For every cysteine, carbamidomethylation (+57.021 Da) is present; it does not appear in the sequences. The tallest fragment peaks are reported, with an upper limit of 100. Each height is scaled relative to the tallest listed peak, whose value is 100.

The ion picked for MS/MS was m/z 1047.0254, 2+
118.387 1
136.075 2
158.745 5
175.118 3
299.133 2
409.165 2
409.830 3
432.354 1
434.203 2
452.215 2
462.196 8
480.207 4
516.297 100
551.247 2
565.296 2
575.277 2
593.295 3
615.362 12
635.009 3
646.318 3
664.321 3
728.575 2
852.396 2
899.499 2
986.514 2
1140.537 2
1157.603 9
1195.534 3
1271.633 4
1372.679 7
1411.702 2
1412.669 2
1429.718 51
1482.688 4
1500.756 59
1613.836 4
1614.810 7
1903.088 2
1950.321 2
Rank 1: ATGSYIAGTNGNSNGLVPMLR [confident, 99%]
Mods: none; Monoisotopic mass: 2092.0371 Da; Precursor mass error: -0.4 ppm; Bond coverage: 10 of 20; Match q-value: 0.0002; Neutral mass: 2092.036 Da; Residues the ladder does not order: A1-Y5, G11-S13, N14-L16, P18-L20
Marked peaks: {"Imm-Y": 136.08, "y1+": 175.12, "b4-H2O+": 299.13, "a5+": 452.22, "b5-H2O+": 462.20, "b5+": 480.21, "y4+": 516.30, "a6+": 565.30, "b6-H2O+": 575.28, "b6+": 593.30, "y5+": 615.36, "b7-H2O+": 646.32, "b7+": 664.32, "y8+": 899.50, "y11+": 1157.60, "y12+": 1271.63, "y13+": 1372.68, "y14-H2O+": 1411.70, "y14-NH3+": 1412.67, "y14+": 1429.72, "y15+": 1500.76, "y16+": 1613.84}

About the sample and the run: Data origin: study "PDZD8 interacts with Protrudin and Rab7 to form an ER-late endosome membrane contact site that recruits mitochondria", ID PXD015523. Source organism: Homo sapiens. DSP-crosslinked HCT116 lysates; antibody pull-down on protein G magnetic beads, on-column trypsin digestion, C18 StageTips; 50 cm PepMap column, 140 min gradient, Q Exactive Plus, data-dependent top-10 HCD; MaxQuant/Andromeda peak lists. Conditions of this sample: strain: HCT116; material: cells; treatment: DSP crosslinking; extract: immunoprecipitation, on-bead tryptic digest. The peptides come from proteins digested with trypsin. MS/MS acquired on Q Exactive Plus. These are deconvoluted peaks, so an ion of higher charge, the precursor included, can appear at its 1+ m/z.